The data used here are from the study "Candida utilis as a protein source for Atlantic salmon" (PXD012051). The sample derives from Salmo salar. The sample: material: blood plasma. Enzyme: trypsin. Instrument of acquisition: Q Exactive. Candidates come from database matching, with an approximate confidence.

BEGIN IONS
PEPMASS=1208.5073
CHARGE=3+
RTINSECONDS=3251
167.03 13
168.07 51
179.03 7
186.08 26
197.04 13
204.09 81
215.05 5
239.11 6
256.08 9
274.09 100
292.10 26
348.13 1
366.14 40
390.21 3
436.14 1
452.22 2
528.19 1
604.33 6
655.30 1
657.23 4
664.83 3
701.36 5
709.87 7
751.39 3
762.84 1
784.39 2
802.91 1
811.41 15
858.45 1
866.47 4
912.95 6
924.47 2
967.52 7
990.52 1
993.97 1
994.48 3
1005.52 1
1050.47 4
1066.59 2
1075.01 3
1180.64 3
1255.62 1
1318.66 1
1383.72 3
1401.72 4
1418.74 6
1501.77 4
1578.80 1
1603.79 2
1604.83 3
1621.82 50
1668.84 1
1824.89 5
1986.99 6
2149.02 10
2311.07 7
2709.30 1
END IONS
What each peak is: 390.21 y3, 604.33 y5, 866.47 y7, 967.52 y8, 1066.59 y9, 1180.64 y10, 239.11 b2, 452.22 b4, 168.07 HexNAc-2H2O oxonium, 186.08 HexNAc-H2O oxonium, 204.09 HexNAc oxonium, 274.09 NeuAc-H2O oxonium, 292.10 NeuAc oxonium, 366.14 HexHexNAc oxonium, 528.19 Hex2HexNAc oxonium, 657.23 HexHexNAcNeuAc oxonium, 709.87 Y0++, 811.41 Y1++, 912.95 Y2++, 993.97 Y3++, 1075.01 Y4++, 1418.74 Y0, 1621.82 Y1, 1824.89 Y2, 2149.02 Y4, 2311.07 Y5
Possible identities: {"THN[Glycan:HexNAc4Hex5NeuAc2]VTYVTITNR": "90%"}
Modifications: an N-glycan of composition HexNAc4Hex5NeuAc2 on N3
Precursor mass error: -1.0 ppm
Backbone bonds with an ion: 6 of 11
Neutral mass: 3622.500 Da
Residues whose order the peaks leave open: T1-H2, Y6-V7, T8-I9, T10-R12